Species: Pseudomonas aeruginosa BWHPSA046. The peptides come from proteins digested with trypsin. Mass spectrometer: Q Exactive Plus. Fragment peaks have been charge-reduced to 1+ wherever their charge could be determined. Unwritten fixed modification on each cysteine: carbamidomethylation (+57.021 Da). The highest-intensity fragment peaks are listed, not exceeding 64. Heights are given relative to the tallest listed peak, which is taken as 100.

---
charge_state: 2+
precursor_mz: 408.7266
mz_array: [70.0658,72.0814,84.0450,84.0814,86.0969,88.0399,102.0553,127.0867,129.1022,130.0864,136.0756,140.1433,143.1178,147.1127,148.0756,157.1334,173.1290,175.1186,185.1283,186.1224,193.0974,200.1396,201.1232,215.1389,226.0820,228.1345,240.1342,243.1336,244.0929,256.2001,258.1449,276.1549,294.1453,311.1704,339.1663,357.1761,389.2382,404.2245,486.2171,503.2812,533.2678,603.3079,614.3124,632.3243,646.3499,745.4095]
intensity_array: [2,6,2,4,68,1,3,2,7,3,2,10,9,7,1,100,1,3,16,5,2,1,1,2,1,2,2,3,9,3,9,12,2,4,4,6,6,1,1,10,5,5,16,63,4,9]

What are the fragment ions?
147.1127: y1 +K; 276.1549: y2 +E; 389.2382: y3 +I; 503.2812: y4 +N; 632.3243: y5 +E; 745.4095: y6 +I; 185.1283: b2 +AI; 129.1022: y1-H2O; 130.0864: y1-NH3; 258.1449: y2-H2O; 614.3124: y5-H2O; 157.1334: a2; 200.1396: internal NI-CO; 215.1389: internal IE-CO; 226.0820: internal EN-H2O; 228.1345: internal NI; 243.1336: internal IE; 244.0929: internal EN; 339.1663: internal IEN-H2O; 357.1761: internal IEN; 486.2171: internal ENIE; 84.0450: imm. E-H2O; 84.0814: imm. K-NH3; 86.0969: imm. L/I; 102.0553: imm. E

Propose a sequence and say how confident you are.
AIENIEK (confidence 0.99)

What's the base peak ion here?
That peak, m/z 157.1334, is a2: the first 2 residues (AI), charge 1+, minus CO.

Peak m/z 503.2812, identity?
The peak at m/z 503.2812 is assigned to y4, which represents the last 4 residues (NIEK), charge 1+.

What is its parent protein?
Ribose-phosphate pyrophosphokinase (prs, Q9HVC5), residues 256 to 262.

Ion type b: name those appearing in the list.
b2.